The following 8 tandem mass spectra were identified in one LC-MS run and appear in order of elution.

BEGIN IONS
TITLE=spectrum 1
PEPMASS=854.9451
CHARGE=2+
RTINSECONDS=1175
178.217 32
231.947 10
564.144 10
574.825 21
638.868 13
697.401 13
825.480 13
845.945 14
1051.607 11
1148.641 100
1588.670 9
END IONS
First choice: ESSEKPPEKPAKPER
Confidence in the match: high
Close rivals: none in contention
Marked peaks: y10²⁺ at 574.825; y11²⁺ at 638.868; y6 at 697.401; y7 at 825.480; parent-H2O²⁺ at 845.945; y9 at 1051.607; y10 at 1148.641

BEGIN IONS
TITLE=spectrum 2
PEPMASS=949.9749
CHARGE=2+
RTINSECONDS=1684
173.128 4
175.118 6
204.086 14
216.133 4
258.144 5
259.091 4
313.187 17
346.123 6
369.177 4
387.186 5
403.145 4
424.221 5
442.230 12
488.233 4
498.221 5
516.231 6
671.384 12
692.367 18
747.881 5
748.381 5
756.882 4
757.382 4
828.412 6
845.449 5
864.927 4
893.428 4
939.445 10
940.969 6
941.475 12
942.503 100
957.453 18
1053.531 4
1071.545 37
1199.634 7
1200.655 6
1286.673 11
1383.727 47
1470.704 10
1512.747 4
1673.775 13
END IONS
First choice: LGSEEPSKEPSSPSAQLR
Confidence in the match: very high
Close rivals: none in contention
Marked peaks: y1 at 175.118; internal-SK at 216.133; b3 at 258.144; internal-EE at 259.091; internal-PSK at 313.187; internal-SEE at 346.123; b4-H2O at 369.177; b4 at 387.186; internal-GSEE at 403.145; internal-EPSK at 442.230; a5 at 488.233; b5-H2O at 498.221; b5 at 516.231; y6 at 671.384; y13²⁺ at 692.367; y14-H2O²⁺ at 747.881; y14-NH3²⁺ at 748.381; y14²⁺ at 756.882; y14²⁺ M+1 at 757.382; b8 at 828.412; y8 at 845.449; y16²⁺ at 864.927; y17²⁺ at 893.428; b9-H2O at 939.445; parent-H2O²⁺ at 940.969; parent-H2O²⁺ M+1 at 941.475; y9 at 942.503; b9 at 957.453; y10-H2O at 1053.531; y10 at 1071.545; y11 at 1199.634; y12 at 1286.673; y13 at 1383.727

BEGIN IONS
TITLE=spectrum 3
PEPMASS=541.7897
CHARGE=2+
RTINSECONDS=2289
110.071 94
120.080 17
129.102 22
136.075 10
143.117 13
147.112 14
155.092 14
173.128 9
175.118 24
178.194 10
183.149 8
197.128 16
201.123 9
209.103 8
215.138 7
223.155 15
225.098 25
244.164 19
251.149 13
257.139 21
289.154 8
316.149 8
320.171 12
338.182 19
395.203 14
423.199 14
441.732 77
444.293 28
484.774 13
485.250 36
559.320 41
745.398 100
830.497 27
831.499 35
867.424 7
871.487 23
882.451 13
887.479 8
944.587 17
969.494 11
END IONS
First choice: ISHWDGVIR
Confidence in the match: very high
Close rivals: none in contention
Marked peaks: immonium H at 110.071; a2 at 173.128; y1 at 175.118; b2 at 201.123; internal-SH at 225.098; b3-H2O at 320.171; b3 at 338.182; y7²⁺ at 441.732; y4 at 444.293; y8²⁺ at 485.250; y5 at 559.320; y6 at 745.398; y7 at 882.451; y8 at 969.494

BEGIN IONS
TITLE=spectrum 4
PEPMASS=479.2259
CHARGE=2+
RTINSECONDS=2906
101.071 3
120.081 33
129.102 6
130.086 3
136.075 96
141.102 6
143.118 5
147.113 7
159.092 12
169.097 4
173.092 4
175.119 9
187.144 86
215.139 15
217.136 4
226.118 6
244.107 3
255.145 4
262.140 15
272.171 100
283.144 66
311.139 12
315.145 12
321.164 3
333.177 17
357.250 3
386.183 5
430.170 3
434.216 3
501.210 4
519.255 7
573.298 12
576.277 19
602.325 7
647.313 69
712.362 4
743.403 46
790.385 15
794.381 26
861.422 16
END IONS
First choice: YFAGWADK
Confidence in the match: very high
Close rivals: none in contention
Marked peaks: immonium F at 120.081; y1-H2O at 129.102; y1-NH3 at 130.086; immonium Y at 136.075; y1 at 147.113; immonium W at 159.092; internal-GW at 244.107; y2 at 262.140; a2 at 283.144; b2 at 311.139; internal-AGW at 315.145; y3 at 333.177; internal-AGWA at 386.183; internal-GWAD at 430.170; y4 at 519.255; y5 at 576.277; y6 at 647.313; y7 at 794.381

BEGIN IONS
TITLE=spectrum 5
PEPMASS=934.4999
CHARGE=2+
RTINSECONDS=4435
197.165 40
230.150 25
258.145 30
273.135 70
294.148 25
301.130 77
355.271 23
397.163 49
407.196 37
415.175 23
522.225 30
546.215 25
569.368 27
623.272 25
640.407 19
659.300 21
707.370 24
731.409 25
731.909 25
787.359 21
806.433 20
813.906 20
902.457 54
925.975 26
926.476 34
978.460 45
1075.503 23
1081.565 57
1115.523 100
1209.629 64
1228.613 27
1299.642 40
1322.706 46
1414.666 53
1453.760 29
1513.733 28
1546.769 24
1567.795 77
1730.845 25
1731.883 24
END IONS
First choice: KLLVDAIHNQLTDMEK
Confidence in the match: very high
Close rivals: none in contention
Marked peaks: y2-H2O at 258.145; b3 at 355.271; y3 at 407.196; y4 at 522.225; b5 at 569.368; y5 at 623.272; b6 at 640.407; b13²⁺ at 731.409; b13²⁺ M+1 at 731.909; y14²⁺ at 813.906; y8 at 978.460; y9 at 1115.523; y10 at 1228.613; y11 at 1299.642; y12 at 1414.666; y13 at 1513.733
Likely co-fragmented peptide: HYNMLQFQVSSSSLAR [z=2] - b2 at 301.130; b3 at 415.175; b4 at 546.215; b5 at 659.300; y7 at 707.370; b6 at 787.359; y10 at 1081.565; y11 at 1209.629; y12 at 1322.706; y13 at 1453.760; y14 at 1567.795

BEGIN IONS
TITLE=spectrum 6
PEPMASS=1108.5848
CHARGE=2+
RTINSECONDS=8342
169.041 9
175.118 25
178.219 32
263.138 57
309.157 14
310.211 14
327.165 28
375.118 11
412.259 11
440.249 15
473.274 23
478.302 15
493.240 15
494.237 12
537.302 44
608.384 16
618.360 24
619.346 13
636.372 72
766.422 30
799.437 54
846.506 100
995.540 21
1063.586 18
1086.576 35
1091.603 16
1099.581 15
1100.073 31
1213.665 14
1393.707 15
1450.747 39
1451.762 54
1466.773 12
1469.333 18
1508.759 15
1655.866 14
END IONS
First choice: (-17.03)-QQLGTVRPGLGMTSVFIC(+57.02)LR
Confidence in the match: high
Close rivals: none in contention
Marked peaks: y1 at 175.118; b5-H2O at 493.240; b7 at 766.422; y8 at 995.540; parent-H2O²⁺ at 1099.581; parent-NH3²⁺ at 1100.073; y13 at 1450.747; y13 M+1 at 1451.762; b15 at 1508.759; b16 at 1655.866

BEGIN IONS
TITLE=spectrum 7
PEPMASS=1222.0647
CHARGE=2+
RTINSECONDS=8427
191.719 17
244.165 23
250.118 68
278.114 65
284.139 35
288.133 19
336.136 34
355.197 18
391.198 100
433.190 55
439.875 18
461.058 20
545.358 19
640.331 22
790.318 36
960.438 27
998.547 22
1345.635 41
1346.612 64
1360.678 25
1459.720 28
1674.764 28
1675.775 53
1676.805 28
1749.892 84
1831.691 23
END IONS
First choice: NYISQYSEIAIQMMMHMQPK
Confidence in the match: high
Close rivals: none in contention
Marked peaks: y2 at 244.165; a2 at 250.118; b2 at 278.114; y3-NH3 at 355.197; b3 at 391.198; y5 at 640.331; y11 at 1345.635; y14 at 1674.764; y14 M+1 at 1675.775

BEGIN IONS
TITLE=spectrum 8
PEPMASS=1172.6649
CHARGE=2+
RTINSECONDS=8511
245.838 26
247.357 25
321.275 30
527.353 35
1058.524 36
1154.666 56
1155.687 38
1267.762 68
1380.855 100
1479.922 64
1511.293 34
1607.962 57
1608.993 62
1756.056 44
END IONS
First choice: FVDDLFQVILSTSRPVPLAVK
Confidence in the match: high
Close rivals: none in contention
Marked peaks: y5 at 527.353; y12 at 1267.762; y13 at 1380.855; y14 at 1479.922; y15 at 1607.962

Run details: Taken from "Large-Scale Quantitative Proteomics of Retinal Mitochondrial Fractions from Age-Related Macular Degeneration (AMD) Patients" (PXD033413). organism=Homo sapiens. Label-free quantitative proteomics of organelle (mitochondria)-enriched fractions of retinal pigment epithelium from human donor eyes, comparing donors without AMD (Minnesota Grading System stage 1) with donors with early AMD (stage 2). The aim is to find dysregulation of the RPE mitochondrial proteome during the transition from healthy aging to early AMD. The sample: material: retinal pigment epithelium, organelle-enriched fraction; clinical group: early AMD (Minnesota Grading System stage 2). Protein digestion was performed with trypsin. Measured on Orbitrap Fusion Lumos.